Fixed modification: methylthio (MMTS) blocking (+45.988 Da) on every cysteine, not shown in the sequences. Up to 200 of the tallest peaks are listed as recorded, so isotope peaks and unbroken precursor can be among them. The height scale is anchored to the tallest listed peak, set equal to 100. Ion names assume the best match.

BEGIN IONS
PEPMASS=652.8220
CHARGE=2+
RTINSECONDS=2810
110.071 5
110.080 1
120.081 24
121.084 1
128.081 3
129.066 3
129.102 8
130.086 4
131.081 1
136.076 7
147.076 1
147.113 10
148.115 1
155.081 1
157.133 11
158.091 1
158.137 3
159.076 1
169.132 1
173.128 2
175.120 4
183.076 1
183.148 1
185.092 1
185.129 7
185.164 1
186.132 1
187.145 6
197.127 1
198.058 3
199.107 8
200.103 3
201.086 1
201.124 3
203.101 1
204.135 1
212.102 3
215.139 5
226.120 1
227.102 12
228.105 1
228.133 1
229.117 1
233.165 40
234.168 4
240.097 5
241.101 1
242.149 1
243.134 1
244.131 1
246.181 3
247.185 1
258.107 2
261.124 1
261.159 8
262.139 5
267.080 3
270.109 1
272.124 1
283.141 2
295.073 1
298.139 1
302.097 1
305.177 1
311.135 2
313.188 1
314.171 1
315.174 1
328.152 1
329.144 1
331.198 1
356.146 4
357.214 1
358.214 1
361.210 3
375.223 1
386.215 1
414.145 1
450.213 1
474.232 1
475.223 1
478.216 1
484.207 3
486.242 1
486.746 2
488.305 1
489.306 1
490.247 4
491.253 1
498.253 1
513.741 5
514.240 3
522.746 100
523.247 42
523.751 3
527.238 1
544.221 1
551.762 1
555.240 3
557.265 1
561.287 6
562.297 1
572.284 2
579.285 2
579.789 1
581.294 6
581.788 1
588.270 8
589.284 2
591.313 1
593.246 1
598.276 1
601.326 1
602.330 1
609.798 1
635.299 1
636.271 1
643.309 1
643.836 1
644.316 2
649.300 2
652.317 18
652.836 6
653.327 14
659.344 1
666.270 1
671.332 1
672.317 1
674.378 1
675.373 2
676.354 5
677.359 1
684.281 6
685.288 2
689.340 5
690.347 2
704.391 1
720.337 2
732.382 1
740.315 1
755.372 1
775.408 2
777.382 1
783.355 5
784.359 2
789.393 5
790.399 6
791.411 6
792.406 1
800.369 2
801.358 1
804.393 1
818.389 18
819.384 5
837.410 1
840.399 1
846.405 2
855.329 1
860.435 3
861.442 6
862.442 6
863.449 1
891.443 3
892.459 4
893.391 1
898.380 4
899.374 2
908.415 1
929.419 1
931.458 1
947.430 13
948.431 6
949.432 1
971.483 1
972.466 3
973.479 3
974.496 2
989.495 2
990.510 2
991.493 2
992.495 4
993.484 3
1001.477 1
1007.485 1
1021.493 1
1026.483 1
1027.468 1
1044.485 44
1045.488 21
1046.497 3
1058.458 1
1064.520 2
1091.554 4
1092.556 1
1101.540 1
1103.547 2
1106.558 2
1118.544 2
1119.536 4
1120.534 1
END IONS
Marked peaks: 120.08: F immonium | 121.08: F immonium iso1 | 129.10: y1-H2O | 130.09: y1-NH3 | 147.11: y1 | 148.12: y1 iso1 | 183.08: internal AE-H2O | 199.11: internal PE-CO | 200.10: internal QA | 201.09: internal AE | 201.12: internal EV-CO | 227.10: internal PE | 228.11: internal PE iso1 | 229.12: internal EV | 233.17: a2 | 234.17: a2 iso1 | 240.10: internal EQ-H2O | 241.10: internal EQ-H2O iso1 | 244.13: y2-H2O | 258.11: internal EQ | 261.16: b2 | 262.14: y2 | 311.14: internal EQA-H2O | 329.14: internal EQA | 356.15: internal PEE | 358.21: b3 | 361.21: y3 | 490.25: y4 | 491.25: y4 iso1 | 513.74: y9-H2O^2 | 514.24: y9-H2O^2 iso1 | 522.75: y9^2 | 523.25: y9^2 iso1 | 523.75: y9^2 iso2 | 555.24: internal PEEQA | 561.29: y5 | 579.29: y10^2 | 579.79: y10^2 iso1 | 644.32: precursor-NH3^2 | 671.33: y6-H2O | 672.32: y6-NH3 | 684.28: internal PEEQAE | 685.29: internal PEEQAE iso1 | 689.34: y6 | 690.35: y6 iso1 | 800.37: y7-H2O | 801.36: y7-NH3 | 818.39: y7 | 929.42: y8-H2O | 947.43: y8 | 948.43: y8 iso1 | 949.43: y8 iso2 | 1026.48: b9-NH3 | 1027.47: y9-NH3 | 1044.49: y9 | 1045.49: y9 iso1 | 1046.50: y9 iso2
Putative peptide: FLPEEQAEVDK
Match confidence: confident, 99%
Mods: none | Elemental formula: C58H89N13O21 | Intensity explained: 58% | From protein: MTOR-associated protein MEAK7 (Meak7, A0ABK0LQB5) | Measured neutral mass: 1303.629 Da | Residues the ladder does not order: none

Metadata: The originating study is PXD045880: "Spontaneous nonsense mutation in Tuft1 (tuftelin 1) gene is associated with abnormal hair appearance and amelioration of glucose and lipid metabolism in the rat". The sample under study is from Rattus norvegicus. Peptides were produced with trypsin as the protease. The instrument in this experiment was Orbitrap Exploris 480; ions were fragmented by HCD.